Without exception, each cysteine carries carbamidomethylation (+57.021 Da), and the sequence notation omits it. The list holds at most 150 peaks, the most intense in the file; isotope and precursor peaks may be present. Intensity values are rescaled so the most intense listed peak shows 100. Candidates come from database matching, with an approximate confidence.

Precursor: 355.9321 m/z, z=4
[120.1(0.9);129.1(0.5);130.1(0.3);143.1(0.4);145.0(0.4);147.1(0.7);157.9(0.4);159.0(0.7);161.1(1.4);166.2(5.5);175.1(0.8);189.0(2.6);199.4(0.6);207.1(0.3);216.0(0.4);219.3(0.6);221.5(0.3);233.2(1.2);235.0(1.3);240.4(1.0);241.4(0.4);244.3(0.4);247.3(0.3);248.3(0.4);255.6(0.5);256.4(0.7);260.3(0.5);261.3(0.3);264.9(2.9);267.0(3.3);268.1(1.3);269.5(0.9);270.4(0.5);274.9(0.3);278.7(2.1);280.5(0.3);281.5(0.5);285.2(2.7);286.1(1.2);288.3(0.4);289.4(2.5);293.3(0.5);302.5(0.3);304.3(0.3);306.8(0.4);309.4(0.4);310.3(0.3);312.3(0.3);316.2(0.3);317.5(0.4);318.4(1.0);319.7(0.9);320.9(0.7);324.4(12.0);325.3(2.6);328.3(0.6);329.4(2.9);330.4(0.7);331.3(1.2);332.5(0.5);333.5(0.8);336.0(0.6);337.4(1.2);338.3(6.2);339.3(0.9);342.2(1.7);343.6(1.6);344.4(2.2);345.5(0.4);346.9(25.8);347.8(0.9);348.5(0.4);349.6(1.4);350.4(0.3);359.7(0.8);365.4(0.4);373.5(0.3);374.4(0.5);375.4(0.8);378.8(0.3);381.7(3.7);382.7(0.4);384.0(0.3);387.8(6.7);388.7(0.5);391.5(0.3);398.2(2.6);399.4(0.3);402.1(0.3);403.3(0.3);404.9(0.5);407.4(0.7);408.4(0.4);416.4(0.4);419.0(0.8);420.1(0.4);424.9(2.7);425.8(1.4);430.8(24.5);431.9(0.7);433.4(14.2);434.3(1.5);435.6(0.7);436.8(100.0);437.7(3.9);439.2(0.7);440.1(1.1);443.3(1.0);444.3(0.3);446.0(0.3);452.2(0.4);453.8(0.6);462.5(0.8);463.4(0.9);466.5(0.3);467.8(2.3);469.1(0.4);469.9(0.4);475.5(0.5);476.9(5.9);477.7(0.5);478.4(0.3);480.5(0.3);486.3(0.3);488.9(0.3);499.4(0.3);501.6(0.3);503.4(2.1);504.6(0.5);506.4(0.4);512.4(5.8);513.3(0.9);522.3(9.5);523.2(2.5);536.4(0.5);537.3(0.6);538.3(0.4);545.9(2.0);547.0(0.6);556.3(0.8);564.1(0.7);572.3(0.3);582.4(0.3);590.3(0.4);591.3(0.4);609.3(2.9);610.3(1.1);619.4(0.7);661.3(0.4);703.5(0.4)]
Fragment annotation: 166.2 y_2++ +RR | 324.4 y_5++ +SND | 433.4 y_7++ +FA | 476.9 y_8++ +S | 512.4 y_9++ +A | 436.8 y_11+++ +FH | 398.2 b_3+ +LFH | 278.7 b_5++ +AS | 430.8 y_11-H2O+++ or b_8++ | 399.4 b_3+ iso1
Peptide candidates:
1) LFHASFASNDRR, 0.99
Mods: none
Precursor error: -1.0 ppm
Share of listed intensity explained: 51%
Source protein: Enoyl-CoA hydratase, mitochondrial (A0A8W8ICD2)
Protein positions: 268-279
Protein's organism: Magallana gigas
Order not shown by the fragments: F2-H3, F6-A7, S8-D10

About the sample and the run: The sample is from Magallana gigas. Recorded for this sample: material: gill mitochondria; extract: phosphoprotein-enriched mitochondrial proteins. Digestion protease: trypsin. Fragment m/z values are accurate only to about 0.5.